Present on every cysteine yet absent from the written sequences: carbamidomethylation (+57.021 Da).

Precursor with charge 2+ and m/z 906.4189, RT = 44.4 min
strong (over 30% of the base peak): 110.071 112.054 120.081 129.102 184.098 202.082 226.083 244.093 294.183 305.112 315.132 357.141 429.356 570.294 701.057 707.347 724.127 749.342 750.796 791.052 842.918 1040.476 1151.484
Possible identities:
  LSNEAEQGEFHFEFK (highly likely)
Elemental formula: C82H114N20O27
Mass error: +3.9 ppm
Intensity explained: 47%
Bond coverage: 5 of 14
Order not fixed by the main ion series: L1-N3, E4-Q7, G8-F10, F12-E13, F14-K15
Interpreted peaks: 294.183: y2 | 749.342: y12²⁺ | 110.071: H immonium | 1040.476: y8 | 129.102: y1-H2O | 570.294: y4 | 120.081: F immonium | 707.347: y5 | 315.132: internal NEA

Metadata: The sample: organism: Treponema pedis; material: cell pellet. Enzymatic digestion was performed using trypsin. Acquired on Q Exactive.